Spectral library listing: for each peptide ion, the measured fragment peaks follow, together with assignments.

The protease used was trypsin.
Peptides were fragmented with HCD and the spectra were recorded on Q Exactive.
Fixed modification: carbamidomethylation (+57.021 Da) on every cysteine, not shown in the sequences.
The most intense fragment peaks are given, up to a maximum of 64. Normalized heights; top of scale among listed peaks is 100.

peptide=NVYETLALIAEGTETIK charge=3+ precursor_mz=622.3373
848.435 (int. 100) y8
186.123 (int. 88) a2
136.076 (int. 83) immonium Y
648.356 (int. 72) y6
777.399 (int. 54) y7
561.300 (int. 36)
147.113 (int. 36) y1
791.393 (int. 34) b7
129.102 (int. 34) y1-18
214.118 (int. 32) b2
731.405 (int. 30)
201.123 (int. 30)
235.107 (int. 26)
261.159 (int. 25)
961.518 (int. 24) y9
233.164 (int. 24)
1020.575 (int. 24)
175.119 (int. 23)
774.367 (int. 22) b7-17
215.139 (int. 22) int. TL
907.489 (int. 22)
293.112 (int. 22) int. YE
130.086 (int. 22) y1-17
361.244 (int. 21) y3
199.180 (int. 20) int. LI-28
157.133 (int. 19) int. LA-28
187.144 (int. 19) int. TL-28
169.097 (int. 19)
229.118 (int. 18)
185.128 (int. 18) int. LA
201.086 (int. 17) int. AE
185.165 (int. 17)
265.118 (int. 17) int. YE-28
860.445 (int. 17)
376.150 (int. 16) int. YET-18
389.251 (int. 16)
228.134 (int. 16)
171.113 (int. 15)
187.107 (int. 15)
720.357 (int. 15) b6
773.381 (int. 15) b7-18
300.155 (int. 14)
141.102 (int. 14)
480.280 (int. 14)
571.234 (int. 14)
173.128 (int. 13)
173.092 (int. 13) int. AE-28
211.180 (int. 13)
260.196 (int. 13) y2
702.343 (int. 12) b6-18
249.160 (int. 12)
183.113 (int. 12)
197.128 (int. 12) int. TL-18
143.118 (int. 12)
759.389 (int. 12) y7-18
227.175 (int. 12) int. LI
263.102 (int. 11)
904.476 (int. 11) b8
371.156 (int. 11)
589.260 (int. 11) b5-18
213.160 (int. 11)
830.424 (int. 10) y8-18
397.207 (int. 10)
394.160 (int. 10) int. YET
Assignment confidence: 0.99

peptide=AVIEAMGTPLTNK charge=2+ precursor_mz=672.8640
171.113 (int. 100) b2
572.340 (int. 87) y5
143.118 (int. 80) a2
243.134 (int. 65) int. IE
129.102 (int. 59) y1-18
932.486 (int. 48) y9
730.408 (int. 45) y7
136.076 (int. 43)
314.170 (int. 38) int. IEA
215.139 (int. 38) int. LT
861.448 (int. 37) y8
120.081 (int. 35)
362.203 (int. 34) y3
284.196 (int. 33) b3
1061.528 (int. 28) y10
147.113 (int. 24) y1
261.156 (int. 22) y2
159.091 (int. 20)
175.119 (int. 19)
559.272 (int. 18)
413.239 (int. 18) b4
207.113 (int. 18)
110.071 (int. 17)
902.493 (int. 16)
185.165 (int. 15) int. VI-28
130.086 (int. 14) y1-17
789.409 (int. 13)
227.102 (int. 13)
211.144 (int. 12) int. PL
239.175 (int. 12)
199.107 (int. 12) int. TP
223.107 (int. 12)
183.149 (int. 11) int. PL-28
201.123 (int. 11)
201.087 (int. 11) int. EA
102.055 (int. 11) immonium E
371.191 (int. 11)
213.160 (int. 11) int. VI
1043.517 (int. 11) y10-18
104.053 (int. 11) immonium M
312.191 (int. 11) int. TPL
712.397 (int. 11) y7-18
101.071 (int. 11)
1174.612 (int. 10) y11
263.105 (int. 10)
554.329 (int. 10) y5-18
200.139 (int. 9)
244.165 (int. 9)
484.277 (int. 9) b5
679.841 (int. 9)
344.120 (int. 9)
272.123 (int. 9)
197.128 (int. 8) int. LT-18
555.311 (int. 8) y5-17
426.234 (int. 8) int. PLTN
155.081 (int. 8)
683.346 (int. 8)
219.080 (int. 8)
226.118 (int. 8)
914.477 (int. 7) y9-18
130.065 (int. 7)
213.087 (int. 7)
294.181 (int. 6) int. TPL-18
157.133 (int. 6)
Assignment confidence: 0.99